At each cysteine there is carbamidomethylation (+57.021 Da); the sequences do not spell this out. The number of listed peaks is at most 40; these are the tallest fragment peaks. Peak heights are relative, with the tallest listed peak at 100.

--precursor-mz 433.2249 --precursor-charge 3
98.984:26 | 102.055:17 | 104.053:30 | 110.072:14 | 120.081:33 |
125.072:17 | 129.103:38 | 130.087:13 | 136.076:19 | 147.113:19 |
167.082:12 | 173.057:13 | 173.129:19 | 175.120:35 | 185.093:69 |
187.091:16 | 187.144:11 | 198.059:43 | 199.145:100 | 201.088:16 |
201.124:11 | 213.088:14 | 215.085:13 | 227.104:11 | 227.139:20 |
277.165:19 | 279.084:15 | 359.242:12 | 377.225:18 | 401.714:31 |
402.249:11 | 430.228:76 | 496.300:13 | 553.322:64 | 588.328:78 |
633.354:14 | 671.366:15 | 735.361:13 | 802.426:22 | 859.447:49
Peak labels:
175.120	y1 +R
359.242	y3 +IA
496.300	y4 +H
553.322	y5 +G
277.165	y5^2
104.053	imm(M)
110.072	imm(H)
Candidate: TGGTSPMIGHIAR
How sure: 0.90
Precursor error: -6.1 ppm
Share of listed intensity explained: 17%
Precursor neutral mass: 1296.653 Da

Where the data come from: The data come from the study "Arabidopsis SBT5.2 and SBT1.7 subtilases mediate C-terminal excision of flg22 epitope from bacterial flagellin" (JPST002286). Recorded for this sample: organism: Arabidopsis thaliana; strain: Columbia; material: submerged culture medium; genotype: wild type; medium: B5 liquid medium with 1% sucrose; extract: Lys-C/trypsin digest. Proteolysis: trypsin. The spectra come from Q Exactive, and fragmentation was by HCD.